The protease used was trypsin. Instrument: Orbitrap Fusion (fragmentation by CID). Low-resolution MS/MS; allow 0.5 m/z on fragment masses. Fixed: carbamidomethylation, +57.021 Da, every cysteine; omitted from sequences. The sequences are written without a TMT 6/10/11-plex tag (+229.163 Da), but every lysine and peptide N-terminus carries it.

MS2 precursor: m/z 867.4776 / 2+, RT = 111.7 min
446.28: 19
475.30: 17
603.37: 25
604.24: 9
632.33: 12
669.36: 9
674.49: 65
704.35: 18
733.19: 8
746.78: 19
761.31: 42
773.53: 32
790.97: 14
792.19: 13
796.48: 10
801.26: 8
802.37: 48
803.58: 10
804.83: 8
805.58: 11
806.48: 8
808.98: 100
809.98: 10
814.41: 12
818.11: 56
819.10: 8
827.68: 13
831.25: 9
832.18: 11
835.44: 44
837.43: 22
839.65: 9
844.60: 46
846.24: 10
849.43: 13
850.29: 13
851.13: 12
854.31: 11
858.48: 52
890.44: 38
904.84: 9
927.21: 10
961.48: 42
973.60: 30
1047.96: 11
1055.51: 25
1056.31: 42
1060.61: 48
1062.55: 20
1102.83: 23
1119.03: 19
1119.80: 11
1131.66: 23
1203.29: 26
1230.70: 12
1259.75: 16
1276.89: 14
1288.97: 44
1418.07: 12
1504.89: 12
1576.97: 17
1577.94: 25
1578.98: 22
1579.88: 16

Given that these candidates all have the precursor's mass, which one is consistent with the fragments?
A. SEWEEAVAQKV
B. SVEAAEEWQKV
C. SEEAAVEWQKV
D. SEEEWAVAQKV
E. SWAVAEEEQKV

A: SEWEEAVAQKV.

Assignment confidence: very high
Explained peaks:
mz,ion
446.28,b_2
475.30,y_2
603.37,y_3
604.24,y_3 13C
632.33,b_3
674.49,y_4
761.31,b_4
773.53,y_5
808.98,b_10 2+
844.60,y_6
858.48,parent-H2O 2+
890.44,b_5
961.48,b_6
973.60,y_7
1060.61,b_7
1131.66,b_8
1259.75,b_9